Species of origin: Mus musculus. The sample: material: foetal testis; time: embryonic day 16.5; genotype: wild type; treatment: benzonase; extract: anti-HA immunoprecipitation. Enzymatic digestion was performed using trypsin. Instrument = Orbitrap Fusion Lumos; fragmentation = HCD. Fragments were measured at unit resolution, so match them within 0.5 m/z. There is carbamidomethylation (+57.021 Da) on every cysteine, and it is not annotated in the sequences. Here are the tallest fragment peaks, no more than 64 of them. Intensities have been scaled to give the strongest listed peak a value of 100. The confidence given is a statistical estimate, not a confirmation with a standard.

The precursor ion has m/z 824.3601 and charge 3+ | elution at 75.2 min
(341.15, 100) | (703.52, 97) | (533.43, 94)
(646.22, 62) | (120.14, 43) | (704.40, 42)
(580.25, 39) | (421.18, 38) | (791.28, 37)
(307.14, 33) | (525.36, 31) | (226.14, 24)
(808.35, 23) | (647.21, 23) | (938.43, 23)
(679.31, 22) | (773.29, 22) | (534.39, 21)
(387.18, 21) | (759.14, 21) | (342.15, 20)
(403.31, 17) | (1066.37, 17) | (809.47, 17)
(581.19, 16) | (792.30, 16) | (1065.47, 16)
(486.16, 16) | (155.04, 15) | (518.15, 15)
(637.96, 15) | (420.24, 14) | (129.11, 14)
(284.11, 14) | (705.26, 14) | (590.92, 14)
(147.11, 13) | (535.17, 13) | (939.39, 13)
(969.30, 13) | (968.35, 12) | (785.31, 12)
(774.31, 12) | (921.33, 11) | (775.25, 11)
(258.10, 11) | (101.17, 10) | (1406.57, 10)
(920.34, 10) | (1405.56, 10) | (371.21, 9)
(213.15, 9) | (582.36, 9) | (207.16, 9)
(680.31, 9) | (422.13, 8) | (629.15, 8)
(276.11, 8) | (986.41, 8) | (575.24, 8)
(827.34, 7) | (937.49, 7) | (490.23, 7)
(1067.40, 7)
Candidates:
  KYEPGESFQPGADPCEVCICK (confidence 99%)
Modified residues: only the fixed ones | Chemical formula: C105H159N27O36S3 | Monoisotopic mass: 2470.0603 Da | Cleavages seen: 15 of 20 | Source protein: Kielin/chordin-like protein (Kcp, Q3U492) | Residues: 1024-1044 | Species: Mus musculus | Precursor neutral mass: 2470.058 Da | Order not shown by the fragments: K1-E3, E6-S7, P10-A12
Peak identities:
147.11,y1
307.14,y2
420.24,y3
580.25,y4
679.31,y5
808.35,y6
968.35,y7
1065.47,y8
533.43,y8++
590.92,y9++
1405.56,y12
703.52,y12++
421.18,b3
518.15,b4
575.24,b5
791.28,b7
938.43,b8
1066.37,b9
646.22,b12++
1406.57,b13
129.11,y1-H2O
773.29,b7-H2O
920.34,b8-H2O
921.33,b8-NH3
937.49,b17-H2O++
101.17,a1
490.23,a4
120.14,F immonium
422.13,b3 13C
581.19,y4 13C
680.31,y5 13C
792.30,b7 13C
939.39,b8 13C
1067.40,b9 13C